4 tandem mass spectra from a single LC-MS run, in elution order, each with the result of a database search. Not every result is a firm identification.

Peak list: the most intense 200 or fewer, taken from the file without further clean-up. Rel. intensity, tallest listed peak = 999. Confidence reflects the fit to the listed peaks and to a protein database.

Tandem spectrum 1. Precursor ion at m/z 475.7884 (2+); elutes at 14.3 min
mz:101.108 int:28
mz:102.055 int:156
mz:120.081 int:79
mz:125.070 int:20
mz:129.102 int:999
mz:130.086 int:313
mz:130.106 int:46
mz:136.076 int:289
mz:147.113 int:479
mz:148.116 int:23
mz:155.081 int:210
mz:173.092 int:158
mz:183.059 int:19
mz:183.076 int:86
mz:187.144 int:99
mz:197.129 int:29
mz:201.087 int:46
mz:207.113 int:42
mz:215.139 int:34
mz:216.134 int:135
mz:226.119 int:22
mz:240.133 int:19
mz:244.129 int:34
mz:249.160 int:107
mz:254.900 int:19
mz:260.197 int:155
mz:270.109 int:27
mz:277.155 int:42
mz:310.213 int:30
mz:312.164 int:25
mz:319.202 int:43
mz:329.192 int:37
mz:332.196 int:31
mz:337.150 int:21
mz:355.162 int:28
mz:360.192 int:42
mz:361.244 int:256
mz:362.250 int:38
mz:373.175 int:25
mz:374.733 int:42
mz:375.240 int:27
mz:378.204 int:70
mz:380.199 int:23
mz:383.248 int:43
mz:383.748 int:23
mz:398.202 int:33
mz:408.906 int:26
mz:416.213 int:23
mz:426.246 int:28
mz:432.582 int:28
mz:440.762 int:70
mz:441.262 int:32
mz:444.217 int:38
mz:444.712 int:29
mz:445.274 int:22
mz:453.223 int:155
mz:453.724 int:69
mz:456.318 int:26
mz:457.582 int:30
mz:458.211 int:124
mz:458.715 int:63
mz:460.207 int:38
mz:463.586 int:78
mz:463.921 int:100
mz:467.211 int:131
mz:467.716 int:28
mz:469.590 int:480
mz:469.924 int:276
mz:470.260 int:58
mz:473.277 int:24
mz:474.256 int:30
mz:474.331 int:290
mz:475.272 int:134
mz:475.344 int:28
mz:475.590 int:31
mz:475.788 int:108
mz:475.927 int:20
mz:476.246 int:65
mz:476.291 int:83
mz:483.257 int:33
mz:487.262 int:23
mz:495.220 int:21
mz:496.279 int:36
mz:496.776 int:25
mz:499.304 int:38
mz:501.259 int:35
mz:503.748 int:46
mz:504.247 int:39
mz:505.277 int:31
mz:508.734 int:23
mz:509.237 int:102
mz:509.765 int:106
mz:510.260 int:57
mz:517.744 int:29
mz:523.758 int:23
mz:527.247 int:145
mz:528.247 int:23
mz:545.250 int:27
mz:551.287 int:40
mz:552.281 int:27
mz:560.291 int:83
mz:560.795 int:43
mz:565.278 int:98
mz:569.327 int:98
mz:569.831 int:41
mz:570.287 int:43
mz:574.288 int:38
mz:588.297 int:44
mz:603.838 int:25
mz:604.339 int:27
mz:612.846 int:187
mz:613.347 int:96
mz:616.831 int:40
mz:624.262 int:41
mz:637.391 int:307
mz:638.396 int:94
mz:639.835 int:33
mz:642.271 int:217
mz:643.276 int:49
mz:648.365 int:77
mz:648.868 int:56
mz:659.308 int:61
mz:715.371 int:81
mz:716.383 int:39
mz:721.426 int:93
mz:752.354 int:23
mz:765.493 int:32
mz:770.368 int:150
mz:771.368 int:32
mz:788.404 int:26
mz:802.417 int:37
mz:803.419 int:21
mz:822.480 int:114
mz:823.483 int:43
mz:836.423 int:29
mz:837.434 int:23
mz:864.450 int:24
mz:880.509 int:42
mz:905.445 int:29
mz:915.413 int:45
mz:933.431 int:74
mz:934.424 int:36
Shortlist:
  KTYLLNAK (long shot, 35%)
  KKDTAFIK (long shot, 5%)
  other (toss-up, 60%)
Different peptides fit this precursor.
Assigned peaks under the best match: 147.113 y1; 332.196 y3; 445.274 y4; 721.426 y6; 822.480 y7; 129.102 y1-H2O; 130.086 y1-NH3; 716.383 b6-NH3; 101.108 a1; 475.788 parent 2+; 136.076 Y immonium; 130.106 y1-H2O isotope; 148.116 y1 isotope; 476.291 parent 2+ isotope; 823.483 y7 isotope
Looks chimeric with: EASKEDKYITIK, 3+, precursor 475.59. Ions: 201.087 b2; 260.197 y2; 361.244 y3; 416.213 b4; 474.331 y4; 637.391 y5; 880.509 y7

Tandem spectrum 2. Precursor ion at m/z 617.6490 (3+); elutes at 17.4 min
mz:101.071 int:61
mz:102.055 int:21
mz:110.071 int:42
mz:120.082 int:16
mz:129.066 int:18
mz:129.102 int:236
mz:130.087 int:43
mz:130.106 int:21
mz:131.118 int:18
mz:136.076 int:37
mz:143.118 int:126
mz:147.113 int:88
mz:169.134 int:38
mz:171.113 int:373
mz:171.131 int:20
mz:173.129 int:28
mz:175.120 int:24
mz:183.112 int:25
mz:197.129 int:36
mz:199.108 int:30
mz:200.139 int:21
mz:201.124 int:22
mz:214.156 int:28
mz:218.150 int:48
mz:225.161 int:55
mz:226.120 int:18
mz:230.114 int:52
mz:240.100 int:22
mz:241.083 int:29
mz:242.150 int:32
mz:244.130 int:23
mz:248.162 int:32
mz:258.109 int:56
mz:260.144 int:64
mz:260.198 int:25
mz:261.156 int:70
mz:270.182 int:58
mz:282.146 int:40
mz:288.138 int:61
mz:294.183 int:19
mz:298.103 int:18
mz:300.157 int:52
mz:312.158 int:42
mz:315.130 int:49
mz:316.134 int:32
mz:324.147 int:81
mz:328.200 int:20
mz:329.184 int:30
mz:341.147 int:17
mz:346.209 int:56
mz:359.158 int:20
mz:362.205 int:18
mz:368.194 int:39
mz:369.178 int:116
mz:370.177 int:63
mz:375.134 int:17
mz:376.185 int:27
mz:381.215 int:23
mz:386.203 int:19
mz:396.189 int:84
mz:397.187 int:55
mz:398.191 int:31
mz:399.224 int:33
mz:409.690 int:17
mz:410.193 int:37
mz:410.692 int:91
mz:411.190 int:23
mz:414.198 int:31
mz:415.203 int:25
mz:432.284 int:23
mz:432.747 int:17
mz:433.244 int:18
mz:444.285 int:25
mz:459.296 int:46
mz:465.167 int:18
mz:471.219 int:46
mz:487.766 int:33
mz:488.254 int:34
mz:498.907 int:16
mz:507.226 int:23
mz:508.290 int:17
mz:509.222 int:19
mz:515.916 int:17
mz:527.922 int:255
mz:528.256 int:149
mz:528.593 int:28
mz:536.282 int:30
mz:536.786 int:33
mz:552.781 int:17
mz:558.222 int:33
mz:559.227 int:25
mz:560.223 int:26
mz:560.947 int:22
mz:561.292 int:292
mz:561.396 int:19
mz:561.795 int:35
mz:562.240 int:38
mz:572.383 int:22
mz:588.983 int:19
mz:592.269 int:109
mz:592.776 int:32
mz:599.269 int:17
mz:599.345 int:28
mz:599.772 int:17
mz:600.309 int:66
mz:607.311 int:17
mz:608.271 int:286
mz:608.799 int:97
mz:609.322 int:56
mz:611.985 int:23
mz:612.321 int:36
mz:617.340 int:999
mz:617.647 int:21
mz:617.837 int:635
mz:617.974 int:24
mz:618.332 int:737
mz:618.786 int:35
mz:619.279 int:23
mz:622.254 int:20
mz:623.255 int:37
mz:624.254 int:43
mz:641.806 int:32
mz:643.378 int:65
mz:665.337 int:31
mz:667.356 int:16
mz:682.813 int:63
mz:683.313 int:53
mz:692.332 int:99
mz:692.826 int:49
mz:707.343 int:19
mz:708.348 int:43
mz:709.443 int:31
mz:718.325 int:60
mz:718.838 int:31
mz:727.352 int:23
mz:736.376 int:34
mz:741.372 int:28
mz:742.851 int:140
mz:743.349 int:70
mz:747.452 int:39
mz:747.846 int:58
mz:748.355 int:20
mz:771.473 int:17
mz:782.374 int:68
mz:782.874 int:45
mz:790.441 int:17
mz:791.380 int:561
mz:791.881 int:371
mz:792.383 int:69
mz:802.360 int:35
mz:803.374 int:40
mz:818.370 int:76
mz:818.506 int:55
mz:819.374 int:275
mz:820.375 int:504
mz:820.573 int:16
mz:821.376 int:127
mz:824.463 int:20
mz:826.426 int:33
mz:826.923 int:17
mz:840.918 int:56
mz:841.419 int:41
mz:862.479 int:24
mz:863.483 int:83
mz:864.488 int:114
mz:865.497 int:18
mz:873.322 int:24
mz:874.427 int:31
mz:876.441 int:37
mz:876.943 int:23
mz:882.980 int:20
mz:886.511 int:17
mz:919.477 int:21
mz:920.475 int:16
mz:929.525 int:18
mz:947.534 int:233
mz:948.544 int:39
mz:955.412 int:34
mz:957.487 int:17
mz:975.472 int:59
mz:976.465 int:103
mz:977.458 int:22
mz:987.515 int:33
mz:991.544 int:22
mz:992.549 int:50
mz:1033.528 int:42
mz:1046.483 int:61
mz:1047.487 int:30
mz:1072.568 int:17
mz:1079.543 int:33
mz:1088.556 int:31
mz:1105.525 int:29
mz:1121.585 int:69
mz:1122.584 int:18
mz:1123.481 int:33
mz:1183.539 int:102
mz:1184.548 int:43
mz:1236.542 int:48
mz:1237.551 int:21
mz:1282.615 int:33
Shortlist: no reliable match
Some peaks fit a peptide that may have been co-isolated: QEGVPVDMDNK, 2+, precursor 616.29. Ions: 147.113 y1; 258.109 b2; 261.156 y2; 315.130 b3; 376.185 y3; 414.198 b4; 507.226 y4; 622.254 y5; 818.370 y7

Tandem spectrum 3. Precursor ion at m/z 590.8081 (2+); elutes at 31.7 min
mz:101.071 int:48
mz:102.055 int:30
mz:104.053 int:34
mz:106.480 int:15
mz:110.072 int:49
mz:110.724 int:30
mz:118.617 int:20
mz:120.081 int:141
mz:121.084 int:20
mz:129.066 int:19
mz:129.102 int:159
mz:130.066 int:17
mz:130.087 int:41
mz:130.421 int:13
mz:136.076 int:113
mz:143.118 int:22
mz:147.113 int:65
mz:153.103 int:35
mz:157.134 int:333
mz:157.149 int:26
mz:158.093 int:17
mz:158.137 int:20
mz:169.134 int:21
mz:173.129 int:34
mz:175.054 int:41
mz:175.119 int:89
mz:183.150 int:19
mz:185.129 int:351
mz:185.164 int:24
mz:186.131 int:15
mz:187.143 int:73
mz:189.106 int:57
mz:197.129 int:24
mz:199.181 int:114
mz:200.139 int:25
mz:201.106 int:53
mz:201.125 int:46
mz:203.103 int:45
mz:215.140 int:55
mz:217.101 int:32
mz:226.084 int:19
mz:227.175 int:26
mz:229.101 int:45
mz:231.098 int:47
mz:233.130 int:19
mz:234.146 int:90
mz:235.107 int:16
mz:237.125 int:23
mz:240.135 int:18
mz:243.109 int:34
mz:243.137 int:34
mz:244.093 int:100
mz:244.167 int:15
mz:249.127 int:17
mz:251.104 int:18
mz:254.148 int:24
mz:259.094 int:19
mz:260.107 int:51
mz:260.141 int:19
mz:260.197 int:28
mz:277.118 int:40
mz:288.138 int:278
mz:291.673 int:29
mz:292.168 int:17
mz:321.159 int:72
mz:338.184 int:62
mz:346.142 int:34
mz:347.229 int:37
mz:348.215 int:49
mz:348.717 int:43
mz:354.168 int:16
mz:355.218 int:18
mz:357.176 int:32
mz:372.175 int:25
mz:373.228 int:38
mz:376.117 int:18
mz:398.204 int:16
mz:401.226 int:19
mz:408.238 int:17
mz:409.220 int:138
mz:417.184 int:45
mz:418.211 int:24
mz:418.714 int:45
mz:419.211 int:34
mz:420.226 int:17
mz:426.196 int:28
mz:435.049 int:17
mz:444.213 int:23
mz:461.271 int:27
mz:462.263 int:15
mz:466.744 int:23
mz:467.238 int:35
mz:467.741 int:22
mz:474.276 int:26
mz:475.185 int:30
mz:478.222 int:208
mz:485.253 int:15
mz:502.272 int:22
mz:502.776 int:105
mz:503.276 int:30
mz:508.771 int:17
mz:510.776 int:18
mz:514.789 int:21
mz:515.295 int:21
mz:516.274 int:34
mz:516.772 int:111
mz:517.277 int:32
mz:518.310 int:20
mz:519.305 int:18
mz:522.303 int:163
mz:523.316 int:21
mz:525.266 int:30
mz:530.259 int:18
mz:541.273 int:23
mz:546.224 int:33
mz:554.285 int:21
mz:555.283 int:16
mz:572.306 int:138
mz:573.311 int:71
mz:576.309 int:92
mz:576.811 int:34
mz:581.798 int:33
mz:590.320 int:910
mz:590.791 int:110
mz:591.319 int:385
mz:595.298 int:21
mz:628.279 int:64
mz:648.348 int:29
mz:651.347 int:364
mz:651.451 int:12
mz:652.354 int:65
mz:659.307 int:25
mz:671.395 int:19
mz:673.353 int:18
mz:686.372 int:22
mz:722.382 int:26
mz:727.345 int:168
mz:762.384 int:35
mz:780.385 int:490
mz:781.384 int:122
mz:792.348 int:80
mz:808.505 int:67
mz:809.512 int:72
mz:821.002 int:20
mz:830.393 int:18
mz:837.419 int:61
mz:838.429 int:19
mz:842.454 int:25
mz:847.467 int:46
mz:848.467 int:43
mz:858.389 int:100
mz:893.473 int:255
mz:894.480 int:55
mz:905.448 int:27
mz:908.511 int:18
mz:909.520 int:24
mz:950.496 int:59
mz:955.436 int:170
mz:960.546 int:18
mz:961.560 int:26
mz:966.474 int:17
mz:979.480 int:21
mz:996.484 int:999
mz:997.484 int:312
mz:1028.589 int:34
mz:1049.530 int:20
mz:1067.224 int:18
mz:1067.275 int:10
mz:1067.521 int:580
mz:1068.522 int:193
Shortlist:
  VPFDALEAYR (likely, 80%)
  other (long shot, 20%)
Assigned peaks: 175.119 y1; 338.184 y2; 409.220 y3; 651.347 y5; 722.382 y6; 837.419 y7; 541.273 y9 2+; 197.129 b2; 530.259 b5; 158.093 y1-NH3; 321.159 y2-NH3; 966.474 y8-H2O; 169.134 a2; 581.798 parent-H2O 2+; 102.055 E immonium; 120.081 F immonium; 136.076 Y immonium; 121.084 F immonium isotope; 652.354 y5 isotope; 838.429 y7 isotope

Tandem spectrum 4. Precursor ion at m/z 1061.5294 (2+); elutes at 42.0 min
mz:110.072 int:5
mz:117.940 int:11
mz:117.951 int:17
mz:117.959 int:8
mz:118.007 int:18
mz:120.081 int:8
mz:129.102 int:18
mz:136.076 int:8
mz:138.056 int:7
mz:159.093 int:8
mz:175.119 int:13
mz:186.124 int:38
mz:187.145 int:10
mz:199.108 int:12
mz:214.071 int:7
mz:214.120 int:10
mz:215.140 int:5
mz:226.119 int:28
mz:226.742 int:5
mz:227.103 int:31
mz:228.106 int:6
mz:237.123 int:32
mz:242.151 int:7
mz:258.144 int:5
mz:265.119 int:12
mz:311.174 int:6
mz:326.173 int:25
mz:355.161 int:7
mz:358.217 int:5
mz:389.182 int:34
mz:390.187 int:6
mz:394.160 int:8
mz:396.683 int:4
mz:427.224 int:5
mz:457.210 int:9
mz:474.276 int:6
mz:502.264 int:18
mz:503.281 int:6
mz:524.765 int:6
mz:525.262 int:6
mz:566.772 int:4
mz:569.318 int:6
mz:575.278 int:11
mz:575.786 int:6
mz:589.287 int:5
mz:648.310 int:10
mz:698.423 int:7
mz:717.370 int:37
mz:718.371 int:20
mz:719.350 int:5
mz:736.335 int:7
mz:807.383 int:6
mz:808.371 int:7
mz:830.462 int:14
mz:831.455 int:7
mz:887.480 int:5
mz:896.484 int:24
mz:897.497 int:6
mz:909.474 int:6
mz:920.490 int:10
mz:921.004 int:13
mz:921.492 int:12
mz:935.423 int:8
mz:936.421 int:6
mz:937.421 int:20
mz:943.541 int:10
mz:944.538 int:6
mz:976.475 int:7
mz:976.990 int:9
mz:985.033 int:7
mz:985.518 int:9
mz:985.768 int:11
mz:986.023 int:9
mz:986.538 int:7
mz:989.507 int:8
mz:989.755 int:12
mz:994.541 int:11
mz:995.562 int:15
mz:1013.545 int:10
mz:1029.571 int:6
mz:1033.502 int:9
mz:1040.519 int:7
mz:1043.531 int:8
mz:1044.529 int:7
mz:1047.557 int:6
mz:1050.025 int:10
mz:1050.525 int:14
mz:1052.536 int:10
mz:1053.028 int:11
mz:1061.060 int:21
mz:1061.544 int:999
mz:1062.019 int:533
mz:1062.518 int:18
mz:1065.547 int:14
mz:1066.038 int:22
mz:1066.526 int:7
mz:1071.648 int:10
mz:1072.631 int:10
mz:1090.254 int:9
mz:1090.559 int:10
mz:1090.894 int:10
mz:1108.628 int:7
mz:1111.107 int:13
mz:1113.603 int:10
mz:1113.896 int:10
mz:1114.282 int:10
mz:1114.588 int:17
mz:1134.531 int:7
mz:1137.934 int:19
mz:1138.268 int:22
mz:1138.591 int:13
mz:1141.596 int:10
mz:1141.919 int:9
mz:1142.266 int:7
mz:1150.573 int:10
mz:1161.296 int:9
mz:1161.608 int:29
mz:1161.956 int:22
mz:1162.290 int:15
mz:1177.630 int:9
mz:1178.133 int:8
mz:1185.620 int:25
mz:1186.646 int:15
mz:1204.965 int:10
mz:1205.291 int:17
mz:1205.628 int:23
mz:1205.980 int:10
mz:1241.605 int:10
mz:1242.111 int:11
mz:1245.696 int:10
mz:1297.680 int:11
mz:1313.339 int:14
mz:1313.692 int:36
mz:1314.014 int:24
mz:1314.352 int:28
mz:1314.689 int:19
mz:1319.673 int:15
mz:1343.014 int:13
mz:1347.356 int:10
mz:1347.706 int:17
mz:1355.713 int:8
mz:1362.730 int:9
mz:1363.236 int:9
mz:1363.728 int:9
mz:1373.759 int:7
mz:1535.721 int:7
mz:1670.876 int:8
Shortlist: not identified

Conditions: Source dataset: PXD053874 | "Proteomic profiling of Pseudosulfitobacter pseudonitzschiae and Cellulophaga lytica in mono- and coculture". Species in the dataset: Cellulophaga lytica and Pseudosulfitobacter pseudonitzschiae. Sample details: material: cells from agar colonies; medium: RMAR agar (1.2% agar). Enzyme: trypsin. Instrument: Orbitrap Exploris 480 (fragmentation by HCD).